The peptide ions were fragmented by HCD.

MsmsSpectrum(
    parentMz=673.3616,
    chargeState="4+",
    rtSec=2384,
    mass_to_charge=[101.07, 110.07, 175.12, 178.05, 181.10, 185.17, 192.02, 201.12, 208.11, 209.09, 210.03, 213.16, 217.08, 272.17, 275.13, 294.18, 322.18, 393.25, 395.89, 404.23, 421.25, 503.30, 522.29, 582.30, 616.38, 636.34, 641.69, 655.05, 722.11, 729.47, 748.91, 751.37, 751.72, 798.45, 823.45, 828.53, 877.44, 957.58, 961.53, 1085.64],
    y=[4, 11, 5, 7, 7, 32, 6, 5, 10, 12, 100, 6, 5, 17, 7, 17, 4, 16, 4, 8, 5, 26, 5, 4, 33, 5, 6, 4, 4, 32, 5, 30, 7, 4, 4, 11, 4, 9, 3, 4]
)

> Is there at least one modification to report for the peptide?
No, none.

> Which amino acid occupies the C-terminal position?
That is arginine (R).

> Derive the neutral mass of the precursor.
That works out to 2689.417 Da: (m/z − 1.00728) × 4.

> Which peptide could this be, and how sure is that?
QPLVTDDPTQVHHHQEVILVQTR
Chance of being right: 99%

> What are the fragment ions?
y1 (175.12); y3 (404.23); y4 (503.30); y5 (616.38); y6 (729.47); y7 (828.53); y8 (957.58); y9 (1085.64); y12^2+ (748.91); y13^2+ (798.45); y16^2+ (961.53); y19^3+ (751.72); b2-H2O (208.11); b2-NH3 (209.09); b3-NH3 (322.18); b4-NH3 (421.25); b5-NH3 (522.29); b6-H2O (636.34); b7-H2O (751.37); a1 (101.07); int(LV-CO) (185.17); int(VT) (201.12); int(LV) (213.16); int(TD) (217.08); int(HH) (275.13); immonium H (110.07)

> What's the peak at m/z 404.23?
m/z 404.23: y3, the last 3 residues (QTR), charge 1+.

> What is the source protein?
Transcriptional repressor protein YY1 (YY1, P25490), residues 87 to 109.

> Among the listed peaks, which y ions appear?
y1, y3, y4, y5, y6, y7, y8, y9, y12, y13, y16 and y19.

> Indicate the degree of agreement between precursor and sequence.
Compared with the calculated m/z (673.3557), the error amounts to +8.8 ppm.